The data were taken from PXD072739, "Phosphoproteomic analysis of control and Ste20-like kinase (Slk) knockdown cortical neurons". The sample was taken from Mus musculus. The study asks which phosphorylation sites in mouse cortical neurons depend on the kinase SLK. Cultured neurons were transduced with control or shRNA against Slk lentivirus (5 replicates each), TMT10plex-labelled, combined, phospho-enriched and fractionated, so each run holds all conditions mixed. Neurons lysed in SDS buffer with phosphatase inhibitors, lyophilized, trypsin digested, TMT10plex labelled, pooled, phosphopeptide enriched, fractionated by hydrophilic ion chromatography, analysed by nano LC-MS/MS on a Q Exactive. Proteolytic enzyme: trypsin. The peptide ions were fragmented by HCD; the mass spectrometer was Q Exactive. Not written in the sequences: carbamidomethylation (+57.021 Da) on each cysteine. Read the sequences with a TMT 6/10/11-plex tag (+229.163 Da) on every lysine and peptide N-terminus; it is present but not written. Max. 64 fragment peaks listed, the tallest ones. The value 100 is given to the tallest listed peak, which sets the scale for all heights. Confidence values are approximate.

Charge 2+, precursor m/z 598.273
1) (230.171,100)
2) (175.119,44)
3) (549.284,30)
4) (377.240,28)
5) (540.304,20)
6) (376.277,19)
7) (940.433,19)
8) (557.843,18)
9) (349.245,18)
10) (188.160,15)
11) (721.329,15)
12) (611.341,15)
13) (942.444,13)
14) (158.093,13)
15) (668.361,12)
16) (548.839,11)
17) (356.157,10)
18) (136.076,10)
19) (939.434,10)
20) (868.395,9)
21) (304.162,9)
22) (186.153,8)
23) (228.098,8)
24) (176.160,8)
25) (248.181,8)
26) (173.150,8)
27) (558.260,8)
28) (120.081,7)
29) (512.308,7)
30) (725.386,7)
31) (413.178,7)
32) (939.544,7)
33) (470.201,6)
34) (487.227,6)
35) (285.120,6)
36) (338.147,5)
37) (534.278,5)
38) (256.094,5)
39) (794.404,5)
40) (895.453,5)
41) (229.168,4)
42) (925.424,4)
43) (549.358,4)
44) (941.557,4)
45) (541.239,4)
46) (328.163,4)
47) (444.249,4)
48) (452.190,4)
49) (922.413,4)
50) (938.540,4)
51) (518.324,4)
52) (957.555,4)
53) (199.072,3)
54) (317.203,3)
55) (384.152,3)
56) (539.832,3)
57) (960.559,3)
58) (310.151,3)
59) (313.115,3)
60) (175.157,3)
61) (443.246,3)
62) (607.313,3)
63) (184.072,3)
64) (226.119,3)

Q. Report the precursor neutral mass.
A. 1194.531 Da, i.e. (m/z − 1.00728) × 2.

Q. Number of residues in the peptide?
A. Number of residues: 8.

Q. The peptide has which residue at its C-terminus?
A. Arginine, written R.

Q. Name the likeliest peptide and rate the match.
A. FYAGGS(+79.97)ER (99%)

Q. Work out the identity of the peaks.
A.
120.081 imm. F
136.076 imm. Y
158.093 y1-17
175.119 y1
230.171 intact tag
304.162 y2
349.245 a1
377.240 b1
487.227 y5-98
512.308 a2
540.304 b2
549.284 p-98^2
558.260 y6-98
611.341 b3
668.361 b4
721.329 y7-98
725.386 b5
794.404 b6-98

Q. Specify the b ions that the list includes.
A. b1, b2, b3, b4 and b5.

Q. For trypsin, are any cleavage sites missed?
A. None were missed.

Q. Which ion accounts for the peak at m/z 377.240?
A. The annotation at m/z 377.240 is b1, which stands for the first residue (F), charge 1+.